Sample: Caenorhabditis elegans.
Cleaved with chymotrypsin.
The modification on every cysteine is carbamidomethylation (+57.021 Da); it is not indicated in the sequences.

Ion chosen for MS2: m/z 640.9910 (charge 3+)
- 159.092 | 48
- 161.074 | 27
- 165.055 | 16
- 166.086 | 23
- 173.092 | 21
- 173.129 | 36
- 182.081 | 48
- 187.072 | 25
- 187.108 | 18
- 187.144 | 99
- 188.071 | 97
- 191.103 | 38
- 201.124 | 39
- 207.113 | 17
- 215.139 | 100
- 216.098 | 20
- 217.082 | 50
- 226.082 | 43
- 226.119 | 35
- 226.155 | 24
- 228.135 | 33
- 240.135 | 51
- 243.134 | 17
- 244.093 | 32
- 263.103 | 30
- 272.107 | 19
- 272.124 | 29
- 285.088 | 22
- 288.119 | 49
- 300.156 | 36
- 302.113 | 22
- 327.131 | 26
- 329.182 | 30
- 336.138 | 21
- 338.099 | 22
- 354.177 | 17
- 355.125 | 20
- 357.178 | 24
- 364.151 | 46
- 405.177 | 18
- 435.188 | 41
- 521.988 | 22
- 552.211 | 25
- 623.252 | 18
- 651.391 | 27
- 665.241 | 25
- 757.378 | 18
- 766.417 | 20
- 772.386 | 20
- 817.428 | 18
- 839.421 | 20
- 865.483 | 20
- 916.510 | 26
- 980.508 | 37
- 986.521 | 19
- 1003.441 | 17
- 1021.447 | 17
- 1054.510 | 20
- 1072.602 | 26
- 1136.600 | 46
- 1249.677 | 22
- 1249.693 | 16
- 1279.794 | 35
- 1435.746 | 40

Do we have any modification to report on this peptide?
Yes. To be listed: oxidation on M16.

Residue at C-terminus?
Lysine (K).

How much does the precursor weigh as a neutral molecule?
Take the m/z, subtract 1.00728, multiply what remains by 3, and you get 1919.951 Da.

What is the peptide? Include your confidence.
ENELGELGVDVDTKKM(+15.99)K - 0.99

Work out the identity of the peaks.
y5 651.391
y6 +D 766.417
y7 +V 865.483
y8 +D 980.508
y10 +GV 1136.600
y11 +L 1249.677
y13 +GE 1435.746
b2 +EN 244.093
y8-CH4SO 916.510
y10-CH4SO 1072.602
b2-H2O 226.082
b3-H2O 355.125
a2 216.098

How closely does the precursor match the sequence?
Computed m/z 640.9909, giving +0.1 ppm error.